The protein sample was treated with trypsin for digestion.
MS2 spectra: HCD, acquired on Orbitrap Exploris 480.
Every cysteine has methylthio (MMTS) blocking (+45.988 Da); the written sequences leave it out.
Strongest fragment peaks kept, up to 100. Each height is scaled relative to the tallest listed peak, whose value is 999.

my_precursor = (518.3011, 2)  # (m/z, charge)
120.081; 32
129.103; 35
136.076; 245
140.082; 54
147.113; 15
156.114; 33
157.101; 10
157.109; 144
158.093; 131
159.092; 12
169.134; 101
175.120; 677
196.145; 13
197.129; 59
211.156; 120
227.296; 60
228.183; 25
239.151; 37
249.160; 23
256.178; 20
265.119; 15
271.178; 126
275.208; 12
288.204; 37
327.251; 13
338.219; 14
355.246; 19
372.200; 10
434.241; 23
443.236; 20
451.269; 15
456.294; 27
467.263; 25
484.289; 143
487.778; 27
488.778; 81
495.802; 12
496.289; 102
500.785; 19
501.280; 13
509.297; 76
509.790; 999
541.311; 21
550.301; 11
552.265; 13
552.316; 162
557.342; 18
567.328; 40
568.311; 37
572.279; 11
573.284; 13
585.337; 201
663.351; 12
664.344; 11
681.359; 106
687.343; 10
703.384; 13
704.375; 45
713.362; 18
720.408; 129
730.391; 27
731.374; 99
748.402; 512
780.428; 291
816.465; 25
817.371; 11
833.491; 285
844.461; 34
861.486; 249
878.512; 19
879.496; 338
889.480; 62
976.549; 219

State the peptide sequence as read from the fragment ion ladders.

The uncharged mass of the precursor at m/z 518.3011 (2+) is 1034.588 Da.

Take water plus a proton (19.018) as the start and read the y series from the C-terminus:
y1 175.120: +156.102 = R
y2 288.204: +113.084 = L/I
y3 451.269: +163.065 = Y
y4 552.316: +101.047 = T
y5 681.359: +129.043 = E
y6 780.428: +99.069 = V
y7 879.496: +99.068 = V
Whole peptide (MH+) minus the last y ion: 156.10 = R

b ions: N-terminus first, starting mass one proton (1.007):
b2 256.178: +255.171 = a gap that fits R + V (order open)
b3 355.246: +99.068 = V
b4 484.289: +129.043 = E
b5 585.337: +101.048 = T
b6 748.402: +163.065 = Y
b7 861.486: +113.084 = L/I
Going from the last b ion to the whole peptide (MH+ minus water): 156.10 = R

The matching sequence is RVVETYIR, which has a calculated mass of 1034.587 Da. The masses do not tell L from I, so that choice is not read from the ladders.

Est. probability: 0.99
Ion assignments: p-17^2+ (509.790); y1 (175.120); b6 (748.402); y7 (879.496); y6 (780.428); a7 (833.491); b7 (861.486); Y immonium (136.076); b5 (585.337); y4 (552.316); y1-18 (157.109); b4 (484.289); y1-17 (158.093); a6 (720.408); y2-17 (271.178); y5 (681.359); b6-17 (731.374); p-18^2+ (509.297); b5-18 (567.328); y2 (288.204); b2-17 (239.151); b5-17 (568.311); b7-17 (844.461); b6-18 (730.391); a4 (456.294); b4-17 (467.263); a2 (228.183); y3-17 (434.241); b2 (256.178); b3 (355.246); a5 (557.342); internal TY (265.119); y3 (451.269); b3-17 (338.219); a3 (327.251); y5-18 (663.351)